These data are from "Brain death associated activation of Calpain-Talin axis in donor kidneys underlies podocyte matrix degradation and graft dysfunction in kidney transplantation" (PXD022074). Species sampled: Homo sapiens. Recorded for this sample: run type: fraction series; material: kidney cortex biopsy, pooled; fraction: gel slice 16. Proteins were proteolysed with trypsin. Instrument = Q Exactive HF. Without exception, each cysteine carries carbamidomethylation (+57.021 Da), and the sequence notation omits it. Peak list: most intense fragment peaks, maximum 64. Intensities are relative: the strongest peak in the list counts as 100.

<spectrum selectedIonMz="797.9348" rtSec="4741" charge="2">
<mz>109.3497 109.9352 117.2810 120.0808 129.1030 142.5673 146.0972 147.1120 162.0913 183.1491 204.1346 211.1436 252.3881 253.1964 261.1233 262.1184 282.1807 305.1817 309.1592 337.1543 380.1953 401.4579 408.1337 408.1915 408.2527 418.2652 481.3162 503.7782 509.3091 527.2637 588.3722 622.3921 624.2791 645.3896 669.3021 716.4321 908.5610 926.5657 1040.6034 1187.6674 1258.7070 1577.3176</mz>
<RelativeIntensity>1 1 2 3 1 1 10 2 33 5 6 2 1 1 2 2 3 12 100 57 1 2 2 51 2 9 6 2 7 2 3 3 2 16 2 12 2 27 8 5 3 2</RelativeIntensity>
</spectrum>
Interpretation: (+26.02)-FYAFNPLAGGLLTGK (0.90)
Mods: an acetaldehyde adduct on the N-terminus
Error: -0.3 ppm
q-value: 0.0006
Ion assignments: 147.1120: y1 | 204.1346: y2 | 305.1817: y3 | 418.2652: y4 | 588.3722: y6 | 645.3896: y7 | 716.4321: y8 | 926.5657: y10 | 1040.6034: y11 | 1187.6674: y12 | 1258.7070: y13 | 337.1543: b2 | 408.1915: b3 | 669.3021: b5 | 129.1030: y1-H2O | 908.5610: y10-H2O | 146.0972: a1 | 309.1592: a2 | 380.1953: a3 | 183.1491: internal-PL-CO | 211.1436: internal-PL | 262.1184: internal-FN | 282.1807: internal-PLA | 509.3091: internal-PLAGGL | 120.0808: immonium F